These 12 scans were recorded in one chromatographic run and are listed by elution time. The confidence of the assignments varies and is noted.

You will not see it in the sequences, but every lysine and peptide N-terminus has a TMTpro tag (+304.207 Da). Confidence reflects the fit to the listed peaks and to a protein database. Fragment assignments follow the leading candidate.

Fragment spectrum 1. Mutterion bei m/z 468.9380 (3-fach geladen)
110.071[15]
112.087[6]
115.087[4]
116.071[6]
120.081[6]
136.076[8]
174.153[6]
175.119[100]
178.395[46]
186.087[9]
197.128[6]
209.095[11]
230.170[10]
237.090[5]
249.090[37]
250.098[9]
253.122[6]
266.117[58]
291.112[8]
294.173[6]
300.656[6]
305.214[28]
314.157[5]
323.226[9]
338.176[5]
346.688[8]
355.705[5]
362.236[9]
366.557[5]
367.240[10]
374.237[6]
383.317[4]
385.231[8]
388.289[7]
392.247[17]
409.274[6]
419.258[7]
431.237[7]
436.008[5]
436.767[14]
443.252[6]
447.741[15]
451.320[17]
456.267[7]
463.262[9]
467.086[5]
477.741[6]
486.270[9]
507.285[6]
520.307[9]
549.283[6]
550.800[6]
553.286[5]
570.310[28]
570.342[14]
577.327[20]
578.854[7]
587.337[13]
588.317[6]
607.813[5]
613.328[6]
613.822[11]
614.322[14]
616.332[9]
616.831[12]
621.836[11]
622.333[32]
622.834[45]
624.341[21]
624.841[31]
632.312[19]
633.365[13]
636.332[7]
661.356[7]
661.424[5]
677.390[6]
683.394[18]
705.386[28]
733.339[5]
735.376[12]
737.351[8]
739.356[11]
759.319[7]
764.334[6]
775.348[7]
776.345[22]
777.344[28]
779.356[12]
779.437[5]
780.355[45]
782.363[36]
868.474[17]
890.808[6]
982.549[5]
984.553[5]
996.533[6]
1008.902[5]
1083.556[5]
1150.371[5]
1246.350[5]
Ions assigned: 175.119 = y1+ +R, 587.337 = y5+, 294.173 = y5++, 443.252 = y8++ +GQI, 507.285 = y9++ +Q, 392.247 = b1+ +S, 520.307 = b2+ +Q, 577.327 = b3+ +G, 705.386 = b4+ +Q, 385.231 = y3-NH3+, 456.267 = y4-NH3+, 570.310 = y5-NH3+, 683.394 = y6-NH3+, 868.474 = y8-NH3+, 996.533 = y9-NH3+, 677.390 = a4+, 463.262 = p-NH3+++, 112.087 = imm R-NH3, 305.214 = whole tag
Best candidate: SQGQINAARR 0.90

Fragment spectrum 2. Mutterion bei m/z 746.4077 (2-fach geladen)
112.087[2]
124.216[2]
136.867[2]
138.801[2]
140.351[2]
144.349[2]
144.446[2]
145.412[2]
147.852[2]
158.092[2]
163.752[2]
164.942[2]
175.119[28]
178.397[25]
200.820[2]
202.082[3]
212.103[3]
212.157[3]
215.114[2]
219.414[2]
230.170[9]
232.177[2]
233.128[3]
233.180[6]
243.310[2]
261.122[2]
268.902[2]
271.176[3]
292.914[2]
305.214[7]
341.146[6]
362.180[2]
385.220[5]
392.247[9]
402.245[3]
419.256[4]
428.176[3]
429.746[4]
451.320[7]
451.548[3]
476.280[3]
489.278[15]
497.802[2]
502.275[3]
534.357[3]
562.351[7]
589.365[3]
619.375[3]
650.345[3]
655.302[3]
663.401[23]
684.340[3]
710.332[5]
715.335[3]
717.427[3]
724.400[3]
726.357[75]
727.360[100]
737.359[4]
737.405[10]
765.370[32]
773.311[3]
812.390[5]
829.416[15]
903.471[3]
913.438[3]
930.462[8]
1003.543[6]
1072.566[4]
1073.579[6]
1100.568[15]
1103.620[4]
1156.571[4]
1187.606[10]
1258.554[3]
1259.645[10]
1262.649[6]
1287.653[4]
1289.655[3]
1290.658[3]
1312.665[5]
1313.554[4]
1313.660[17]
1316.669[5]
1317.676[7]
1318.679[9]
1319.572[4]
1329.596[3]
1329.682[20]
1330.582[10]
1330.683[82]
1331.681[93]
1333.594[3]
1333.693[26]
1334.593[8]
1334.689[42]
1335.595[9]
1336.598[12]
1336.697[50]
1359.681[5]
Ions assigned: 175.119 = y1+ +R, 402.245 = y3+ +NI, 489.278 = y4+ +S, 829.416 = y7+ +PNE, 930.462 = y8+ +T, 1100.568 = y10+ +GL, 392.247 = b1+ +S, 562.351 = b3+ +GL, 663.401 = b4+ +T, 1003.543 = b7+ +PNE, 158.092 = y1-NH3+, 271.176 = y2-NH3+, 385.220 = y3-NH3+, 715.335 = y6-NH3+, 812.390 = y7-NH3+, 913.438 = y8-NH3+, 1072.566 = b8-H2O+, 534.357 = a3+, 737.405 = p-H2O++, 112.087 = imm R-NH3, 305.214 = whole tag
Best candidate: SGLTPNESNIR 0.90

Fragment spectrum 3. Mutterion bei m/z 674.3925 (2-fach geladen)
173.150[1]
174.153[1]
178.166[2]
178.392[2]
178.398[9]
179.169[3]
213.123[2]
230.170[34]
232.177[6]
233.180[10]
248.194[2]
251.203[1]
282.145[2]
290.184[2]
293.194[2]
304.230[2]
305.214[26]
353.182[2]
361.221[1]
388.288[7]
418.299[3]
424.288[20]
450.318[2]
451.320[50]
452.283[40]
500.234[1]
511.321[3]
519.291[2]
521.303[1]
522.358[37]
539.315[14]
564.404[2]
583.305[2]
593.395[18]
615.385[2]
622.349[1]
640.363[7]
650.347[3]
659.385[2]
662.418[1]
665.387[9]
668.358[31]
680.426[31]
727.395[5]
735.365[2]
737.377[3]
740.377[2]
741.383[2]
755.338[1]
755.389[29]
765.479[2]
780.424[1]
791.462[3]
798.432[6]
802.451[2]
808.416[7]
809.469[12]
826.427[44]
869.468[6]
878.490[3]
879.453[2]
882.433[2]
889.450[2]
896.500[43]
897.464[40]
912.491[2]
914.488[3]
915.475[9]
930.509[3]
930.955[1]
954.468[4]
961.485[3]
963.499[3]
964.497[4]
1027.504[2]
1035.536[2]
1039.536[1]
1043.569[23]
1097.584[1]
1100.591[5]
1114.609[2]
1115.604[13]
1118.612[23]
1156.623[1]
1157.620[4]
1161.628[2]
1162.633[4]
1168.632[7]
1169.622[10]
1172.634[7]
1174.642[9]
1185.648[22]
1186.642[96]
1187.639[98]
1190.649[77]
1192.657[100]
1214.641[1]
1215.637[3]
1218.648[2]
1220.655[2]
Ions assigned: 451.320 = y1+ +K, 522.358 = y2+ +A, 593.395 = y3+ +A, 680.426 = y4+ +S, 809.469 = y5+ +E, 896.500 = y6+ +S, 452.283 = b1+ +F, 539.315 = b2+ +S, 668.358 = b3+ +E, 755.389 = b4+ +S, 826.427 = b5+ +A, 897.464 = b6+ +A, 662.418 = y4-H2O+, 791.462 = y5-H2O+, 878.490 = y6-H2O+, 521.303 = b2-H2O+, 650.347 = b3-H2O+, 737.377 = b4-H2O+, 808.416 = b5-H2O+, 879.453 = b6-H2O+, 424.288 = a1+, 511.321 = a2+, 640.363 = a3+, 727.395 = a4+, 798.432 = a5+, 869.468 = a6+, 665.387 = p-H2O++, 305.214 = whole tag
Best candidate: FSESAAK 0.95

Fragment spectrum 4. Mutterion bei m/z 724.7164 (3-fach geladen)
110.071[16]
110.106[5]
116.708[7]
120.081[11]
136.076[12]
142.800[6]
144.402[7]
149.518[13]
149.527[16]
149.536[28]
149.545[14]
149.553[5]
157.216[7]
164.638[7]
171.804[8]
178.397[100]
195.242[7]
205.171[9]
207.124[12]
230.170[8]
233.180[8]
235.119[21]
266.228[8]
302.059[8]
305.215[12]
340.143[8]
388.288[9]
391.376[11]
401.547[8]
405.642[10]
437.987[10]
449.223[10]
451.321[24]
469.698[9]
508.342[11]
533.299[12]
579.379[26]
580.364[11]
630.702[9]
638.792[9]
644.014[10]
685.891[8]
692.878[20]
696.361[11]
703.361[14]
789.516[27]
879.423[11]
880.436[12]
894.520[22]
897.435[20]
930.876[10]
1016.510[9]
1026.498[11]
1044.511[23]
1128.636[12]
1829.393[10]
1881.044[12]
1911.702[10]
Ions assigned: 451.321 = y1+ +K, 580.364 = y2+ +E, 894.520 = y5+ +SNL, 1128.636 = y7+ +PH, 533.299 = b2+ +NN, 696.361 = b3+ +Y, 897.435 = b5+ +NS, 1044.511 = b6+ +F, 879.423 = b5-H2O+, 1026.498 = b6-H2O+, 1016.510 = a6+, 110.071 = imm H, 120.081 = imm F, 136.076 = imm Y, 305.215 = whole tag
Best candidate: NNYNSFPHSNLEK 0.98

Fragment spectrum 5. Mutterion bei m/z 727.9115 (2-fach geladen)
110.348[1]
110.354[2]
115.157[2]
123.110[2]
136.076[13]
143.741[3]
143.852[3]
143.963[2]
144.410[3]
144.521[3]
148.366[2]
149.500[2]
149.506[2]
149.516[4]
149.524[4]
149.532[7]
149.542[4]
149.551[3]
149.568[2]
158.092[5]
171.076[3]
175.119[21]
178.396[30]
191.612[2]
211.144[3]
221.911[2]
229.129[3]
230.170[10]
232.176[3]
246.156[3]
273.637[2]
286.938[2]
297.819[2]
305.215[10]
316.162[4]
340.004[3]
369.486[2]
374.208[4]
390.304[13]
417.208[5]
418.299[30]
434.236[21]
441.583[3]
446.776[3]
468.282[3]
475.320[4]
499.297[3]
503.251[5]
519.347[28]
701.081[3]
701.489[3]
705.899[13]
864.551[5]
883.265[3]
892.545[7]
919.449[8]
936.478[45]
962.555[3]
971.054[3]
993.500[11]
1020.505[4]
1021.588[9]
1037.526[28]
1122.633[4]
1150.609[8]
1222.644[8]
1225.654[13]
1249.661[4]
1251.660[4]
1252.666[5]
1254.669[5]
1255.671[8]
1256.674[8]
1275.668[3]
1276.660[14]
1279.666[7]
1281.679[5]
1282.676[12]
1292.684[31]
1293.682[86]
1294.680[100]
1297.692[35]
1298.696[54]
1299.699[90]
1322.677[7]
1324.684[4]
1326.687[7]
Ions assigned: 175.119 = y1+ +R, 246.156 = y2+ +A, 434.236 = y4+ +TS, 936.478 = y8+, 1037.526 = y9+ +T, 418.299 = b1+ +L, 519.347 = b2+ +T, 892.545 = b5+ +PLY, 1021.588 = b6+ +E, 1122.633 = b7+ +T, 158.092 = y1-NH3+, 229.129 = y2-NH3+, 316.162 = y3-NH3+, 417.208 = y4-NH3+, 919.449 = y8-NH3+, 1020.505 = y9-NH3+, 390.304 = a1+, 864.551 = a5+, 374.208 = int. PLY, 503.251 = int. PLYE, 136.076 = imm Y, 305.215 = whole tag
Best candidate: LTPLYETSAR 0.90

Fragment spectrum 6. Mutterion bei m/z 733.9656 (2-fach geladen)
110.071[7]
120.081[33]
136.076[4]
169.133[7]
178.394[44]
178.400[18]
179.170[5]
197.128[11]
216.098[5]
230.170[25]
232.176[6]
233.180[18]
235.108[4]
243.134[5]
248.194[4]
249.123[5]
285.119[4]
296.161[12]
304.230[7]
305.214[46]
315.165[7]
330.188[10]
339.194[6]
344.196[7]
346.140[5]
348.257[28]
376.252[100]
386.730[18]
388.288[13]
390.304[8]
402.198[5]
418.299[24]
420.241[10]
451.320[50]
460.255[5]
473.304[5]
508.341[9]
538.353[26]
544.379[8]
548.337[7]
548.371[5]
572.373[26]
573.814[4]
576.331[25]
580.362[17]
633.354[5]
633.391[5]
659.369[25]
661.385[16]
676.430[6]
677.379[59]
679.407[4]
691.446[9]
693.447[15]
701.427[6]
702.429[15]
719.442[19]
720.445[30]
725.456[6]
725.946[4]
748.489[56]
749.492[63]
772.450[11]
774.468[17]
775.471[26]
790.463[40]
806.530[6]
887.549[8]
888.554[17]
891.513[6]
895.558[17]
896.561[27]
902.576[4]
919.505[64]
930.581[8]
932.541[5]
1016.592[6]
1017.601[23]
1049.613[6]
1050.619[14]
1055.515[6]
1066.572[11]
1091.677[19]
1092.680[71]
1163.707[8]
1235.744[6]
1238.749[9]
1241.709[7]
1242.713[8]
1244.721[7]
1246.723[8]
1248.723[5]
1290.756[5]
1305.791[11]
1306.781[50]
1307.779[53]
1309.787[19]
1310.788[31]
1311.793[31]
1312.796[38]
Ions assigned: 451.320 = y1+ +K, 538.353 = y2+ +S, 748.489 = y4+ +PI, 895.558 = y5+ +F, 1091.677 = y7+ +PV, 376.252 = b1+ +A, 473.304 = b2+ +P, 572.373 = b3+ +V, 719.442 = b4+ +F, 701.427 = b4-H2O+, 348.257 = a1+, 544.379 = a3+, 691.446 = a4+, 725.456 = p-NH3++, 344.196 = int. PVF, 120.081 = imm F, 305.214 = whole tag
Best candidate: APVFPISK 0.60

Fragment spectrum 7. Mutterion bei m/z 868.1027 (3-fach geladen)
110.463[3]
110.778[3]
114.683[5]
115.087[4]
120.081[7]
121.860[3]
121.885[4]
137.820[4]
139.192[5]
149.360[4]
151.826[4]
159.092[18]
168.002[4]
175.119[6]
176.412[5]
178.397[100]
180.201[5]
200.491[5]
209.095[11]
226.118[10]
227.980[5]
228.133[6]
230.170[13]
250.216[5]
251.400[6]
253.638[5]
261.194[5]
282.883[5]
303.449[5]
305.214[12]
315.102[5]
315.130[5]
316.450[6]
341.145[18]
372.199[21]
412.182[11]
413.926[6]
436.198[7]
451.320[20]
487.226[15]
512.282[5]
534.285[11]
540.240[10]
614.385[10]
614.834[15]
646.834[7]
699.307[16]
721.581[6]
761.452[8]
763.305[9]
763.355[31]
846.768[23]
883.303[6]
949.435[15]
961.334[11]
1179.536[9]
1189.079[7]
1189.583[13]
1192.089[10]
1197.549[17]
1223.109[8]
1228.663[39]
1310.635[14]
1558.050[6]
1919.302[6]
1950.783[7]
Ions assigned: 175.119 = y1+ +R, 436.198 = y3+ +NM(ox), 763.305 = y6+ +PDD, 646.834 = y8++ +PK, 534.285 = b2+ +ND, 763.355 = b4+ +ND, 949.435 = b5+ +W, 1197.549 = b7+ +FT, 1310.635 = b8+ +L, 372.199 = y3-CH4SO+, 487.226 = y4-CH4SO+, 699.307 = y6-CH4SO+, 1228.663 = y8-CH4SO+, 614.834 = y8-CH4SO++, 1179.536 = b7-H2O+, 846.768 = p-CH4SO+++, 120.081 = imm F, 159.092 = imm W, 305.214 = whole tag
Best candidate: NDNDWFTLPKPDDNM(ox)R 0.80

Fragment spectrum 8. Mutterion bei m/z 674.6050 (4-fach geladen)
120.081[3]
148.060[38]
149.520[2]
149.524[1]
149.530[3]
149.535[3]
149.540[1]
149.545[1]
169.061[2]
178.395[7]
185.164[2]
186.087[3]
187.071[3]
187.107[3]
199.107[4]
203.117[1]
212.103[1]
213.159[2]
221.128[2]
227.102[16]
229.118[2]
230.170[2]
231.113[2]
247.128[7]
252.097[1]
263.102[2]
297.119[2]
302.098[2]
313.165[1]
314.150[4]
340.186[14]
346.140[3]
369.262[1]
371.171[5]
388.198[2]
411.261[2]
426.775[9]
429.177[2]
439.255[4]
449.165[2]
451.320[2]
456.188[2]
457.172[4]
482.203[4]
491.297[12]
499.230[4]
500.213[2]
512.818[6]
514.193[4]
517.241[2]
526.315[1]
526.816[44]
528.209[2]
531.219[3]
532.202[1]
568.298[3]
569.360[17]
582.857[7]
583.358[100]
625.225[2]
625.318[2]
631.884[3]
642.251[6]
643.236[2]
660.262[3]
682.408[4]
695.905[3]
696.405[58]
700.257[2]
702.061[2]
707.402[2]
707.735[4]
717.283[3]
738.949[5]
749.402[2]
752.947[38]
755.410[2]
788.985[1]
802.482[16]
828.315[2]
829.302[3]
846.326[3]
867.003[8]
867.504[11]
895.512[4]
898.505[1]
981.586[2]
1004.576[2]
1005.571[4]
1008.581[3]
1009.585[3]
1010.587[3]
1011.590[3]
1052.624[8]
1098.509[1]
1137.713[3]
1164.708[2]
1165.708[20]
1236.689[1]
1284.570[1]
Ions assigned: nothing assigned
Best candidate: none found

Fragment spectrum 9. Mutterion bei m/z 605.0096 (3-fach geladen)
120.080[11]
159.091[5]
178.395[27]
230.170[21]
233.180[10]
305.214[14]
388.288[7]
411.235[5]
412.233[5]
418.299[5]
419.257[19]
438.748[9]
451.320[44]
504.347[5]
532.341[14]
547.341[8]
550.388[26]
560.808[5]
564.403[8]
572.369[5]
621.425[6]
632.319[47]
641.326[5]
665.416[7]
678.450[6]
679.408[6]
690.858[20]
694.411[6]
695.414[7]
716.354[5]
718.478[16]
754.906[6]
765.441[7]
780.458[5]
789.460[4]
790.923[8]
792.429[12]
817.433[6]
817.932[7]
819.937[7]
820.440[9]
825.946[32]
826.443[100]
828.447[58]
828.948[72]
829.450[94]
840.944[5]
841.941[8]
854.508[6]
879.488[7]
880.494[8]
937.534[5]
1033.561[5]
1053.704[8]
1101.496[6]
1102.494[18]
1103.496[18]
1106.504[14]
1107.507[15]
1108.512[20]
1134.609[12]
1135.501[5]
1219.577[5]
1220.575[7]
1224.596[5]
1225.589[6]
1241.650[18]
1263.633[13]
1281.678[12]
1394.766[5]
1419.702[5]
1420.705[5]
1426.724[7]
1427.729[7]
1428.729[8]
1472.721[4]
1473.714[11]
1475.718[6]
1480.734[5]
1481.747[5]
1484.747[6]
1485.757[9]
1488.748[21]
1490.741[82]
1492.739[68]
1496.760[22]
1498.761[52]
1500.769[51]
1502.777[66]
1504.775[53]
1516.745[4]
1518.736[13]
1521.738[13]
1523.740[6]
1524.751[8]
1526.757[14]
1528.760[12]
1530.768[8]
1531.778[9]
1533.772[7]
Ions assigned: nothing assigned
Best candidate: unknown

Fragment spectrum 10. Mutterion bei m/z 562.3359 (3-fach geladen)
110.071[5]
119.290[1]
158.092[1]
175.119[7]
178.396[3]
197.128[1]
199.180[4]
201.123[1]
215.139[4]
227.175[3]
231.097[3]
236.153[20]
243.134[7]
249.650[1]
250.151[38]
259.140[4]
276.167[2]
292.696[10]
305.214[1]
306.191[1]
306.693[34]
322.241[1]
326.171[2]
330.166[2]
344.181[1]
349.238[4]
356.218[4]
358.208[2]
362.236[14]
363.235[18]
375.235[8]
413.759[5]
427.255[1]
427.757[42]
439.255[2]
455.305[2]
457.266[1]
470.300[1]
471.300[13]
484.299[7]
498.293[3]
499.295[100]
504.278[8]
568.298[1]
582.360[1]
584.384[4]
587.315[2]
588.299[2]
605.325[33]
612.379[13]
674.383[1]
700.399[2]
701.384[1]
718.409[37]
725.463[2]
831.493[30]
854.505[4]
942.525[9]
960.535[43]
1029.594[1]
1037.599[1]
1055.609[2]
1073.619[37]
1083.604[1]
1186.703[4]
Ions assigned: nothing assigned
Best candidate: none found

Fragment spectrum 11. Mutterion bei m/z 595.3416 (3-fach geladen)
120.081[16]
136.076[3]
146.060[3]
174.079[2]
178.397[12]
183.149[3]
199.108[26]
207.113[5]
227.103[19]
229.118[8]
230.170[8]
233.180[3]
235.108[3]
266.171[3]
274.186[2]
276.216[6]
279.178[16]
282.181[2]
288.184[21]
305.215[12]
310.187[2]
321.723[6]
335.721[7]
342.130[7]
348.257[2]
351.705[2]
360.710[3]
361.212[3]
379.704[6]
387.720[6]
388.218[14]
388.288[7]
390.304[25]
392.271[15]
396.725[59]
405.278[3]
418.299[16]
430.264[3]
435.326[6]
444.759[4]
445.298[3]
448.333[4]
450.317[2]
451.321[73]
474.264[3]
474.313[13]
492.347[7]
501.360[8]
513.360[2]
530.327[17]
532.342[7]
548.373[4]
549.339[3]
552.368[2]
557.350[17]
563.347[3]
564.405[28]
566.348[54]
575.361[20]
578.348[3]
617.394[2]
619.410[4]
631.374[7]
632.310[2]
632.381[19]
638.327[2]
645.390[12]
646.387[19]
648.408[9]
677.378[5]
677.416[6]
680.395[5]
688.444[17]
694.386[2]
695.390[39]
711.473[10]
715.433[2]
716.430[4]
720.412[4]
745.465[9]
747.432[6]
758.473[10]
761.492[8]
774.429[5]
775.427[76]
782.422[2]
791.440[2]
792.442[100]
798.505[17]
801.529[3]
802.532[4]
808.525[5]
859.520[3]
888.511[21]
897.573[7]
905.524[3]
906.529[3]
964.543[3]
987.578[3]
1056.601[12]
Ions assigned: nothing assigned
Best candidate: unidentified

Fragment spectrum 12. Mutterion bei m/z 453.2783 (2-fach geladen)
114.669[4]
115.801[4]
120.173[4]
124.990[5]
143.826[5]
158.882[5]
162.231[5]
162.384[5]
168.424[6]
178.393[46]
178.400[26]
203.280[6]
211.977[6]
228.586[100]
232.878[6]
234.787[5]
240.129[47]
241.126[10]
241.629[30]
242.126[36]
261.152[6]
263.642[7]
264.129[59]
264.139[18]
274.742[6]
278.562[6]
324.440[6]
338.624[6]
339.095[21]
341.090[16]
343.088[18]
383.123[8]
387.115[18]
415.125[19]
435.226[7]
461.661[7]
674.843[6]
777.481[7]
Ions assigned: nothing assigned
Best candidate: no reliable match

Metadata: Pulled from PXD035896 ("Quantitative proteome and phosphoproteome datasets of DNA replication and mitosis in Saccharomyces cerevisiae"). The sample material stems from Saccharomyces cerevisiae. Sample conditions: strain: W303; material: cells; genotype: wild type; medium: YEPD (yeast extract, peptone, glucose); method: TMT isobaric labelling. Enzyme used for proteolysis: trypsin. The peptide ions were fragmented by HCD.